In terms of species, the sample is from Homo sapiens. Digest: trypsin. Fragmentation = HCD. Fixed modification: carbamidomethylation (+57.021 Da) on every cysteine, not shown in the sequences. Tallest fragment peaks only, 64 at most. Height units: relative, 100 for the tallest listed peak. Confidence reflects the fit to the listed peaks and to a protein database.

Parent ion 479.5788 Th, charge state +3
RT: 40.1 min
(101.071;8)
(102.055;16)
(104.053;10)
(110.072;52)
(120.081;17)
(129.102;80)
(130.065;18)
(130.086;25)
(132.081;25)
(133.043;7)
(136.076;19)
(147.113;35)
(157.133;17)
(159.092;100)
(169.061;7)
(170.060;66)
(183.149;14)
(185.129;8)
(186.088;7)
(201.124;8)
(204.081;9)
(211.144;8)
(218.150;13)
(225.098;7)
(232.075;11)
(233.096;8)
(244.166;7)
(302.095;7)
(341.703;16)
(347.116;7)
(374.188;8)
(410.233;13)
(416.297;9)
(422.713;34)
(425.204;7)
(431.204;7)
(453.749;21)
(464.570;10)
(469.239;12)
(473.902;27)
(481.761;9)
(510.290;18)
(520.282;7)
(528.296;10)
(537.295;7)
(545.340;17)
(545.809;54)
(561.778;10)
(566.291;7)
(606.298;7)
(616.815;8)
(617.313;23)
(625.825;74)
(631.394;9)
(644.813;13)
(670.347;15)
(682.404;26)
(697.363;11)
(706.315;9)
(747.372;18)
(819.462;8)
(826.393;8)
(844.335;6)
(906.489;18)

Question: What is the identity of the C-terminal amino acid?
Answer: K (lysine).

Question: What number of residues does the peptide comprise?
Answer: The peptide has 11 residues.

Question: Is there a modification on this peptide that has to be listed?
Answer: No, there is none to report.

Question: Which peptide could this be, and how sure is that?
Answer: WCALSHHERLK
Estimated probability: 99%

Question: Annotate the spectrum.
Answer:
* 102.055 = Imm-E
* 110.072 = Imm-H
* 129.102 = y1-18
* 130.086 = y1-17
* 133.043 = Imm-C(cam)
* 147.113 = y1
* 157.133 = internal-AL-28
* 159.092 = Imm-W
* 185.129 = internal-AL
* 201.124 = internal-LS
* 204.081 = internal-CA-28
* 225.098 = internal-SH
* 232.075 = internal-CA
* 341.703 = y5^2+
* 347.116 = b2
* 410.233 = y6^2+
* 416.297 = y3
* 453.749 = y7^2+
* 473.902 = prec-17^3+
* 510.290 = y8^2+
* 537.295 = y9-17^2+
* 545.340 = y4
* 545.809 = y9^2+
* 616.815 = y10-18^2+
* 617.313 = y10-17^2+
* 625.825 = y10^2+
* 682.404 = y5
* 819.462 = y6
* 906.489 = y7

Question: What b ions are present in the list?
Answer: b2.

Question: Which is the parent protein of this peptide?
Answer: Serotransferrin (TF, P02787), residues 363 to 373.

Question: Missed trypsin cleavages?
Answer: The peptide has 1, after R9.